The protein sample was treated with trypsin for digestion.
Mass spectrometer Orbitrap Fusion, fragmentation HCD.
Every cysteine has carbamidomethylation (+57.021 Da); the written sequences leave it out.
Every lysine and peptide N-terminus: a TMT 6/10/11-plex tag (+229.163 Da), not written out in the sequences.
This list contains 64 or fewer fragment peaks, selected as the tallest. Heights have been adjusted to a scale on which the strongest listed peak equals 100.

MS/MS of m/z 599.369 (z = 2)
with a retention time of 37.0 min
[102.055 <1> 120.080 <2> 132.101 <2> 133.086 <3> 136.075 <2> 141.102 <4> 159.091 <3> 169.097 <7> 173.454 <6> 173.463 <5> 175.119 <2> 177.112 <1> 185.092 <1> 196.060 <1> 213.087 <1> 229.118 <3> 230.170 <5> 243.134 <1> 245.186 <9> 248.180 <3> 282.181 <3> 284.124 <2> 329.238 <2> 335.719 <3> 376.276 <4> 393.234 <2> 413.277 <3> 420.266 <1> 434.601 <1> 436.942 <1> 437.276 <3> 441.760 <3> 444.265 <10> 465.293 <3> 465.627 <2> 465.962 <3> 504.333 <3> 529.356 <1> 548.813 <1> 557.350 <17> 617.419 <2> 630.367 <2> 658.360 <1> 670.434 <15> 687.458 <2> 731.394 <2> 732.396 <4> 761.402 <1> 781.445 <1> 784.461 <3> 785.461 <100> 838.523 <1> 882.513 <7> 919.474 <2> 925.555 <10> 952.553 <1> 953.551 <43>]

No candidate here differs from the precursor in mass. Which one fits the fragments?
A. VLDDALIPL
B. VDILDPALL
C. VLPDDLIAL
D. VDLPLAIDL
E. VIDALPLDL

Candidate B: VDILDPALL. b and y ions with a match: 3 for A, 10 for B, 3 for C, 5 for D and 4 for E.

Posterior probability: 0.99
Assignments: 132.101 = y1+, 141.102 = PA-CO internal, 169.097 = PA internal, 185.092 = DP-CO internal, 213.087 = DP internal, 229.118 = DI internal, 230.170 = intact tag, 245.186 = y2+, 282.181 = PAL internal, 284.124 = DPA internal, 329.238 = b1+, 413.277 = y4+, 444.265 = b2+, 529.356 = a3+, 557.350 = b3+, 670.434 = b4+, 785.461 = b5+, 882.513 = b6+, 925.555 = a7+, 953.551 = b7+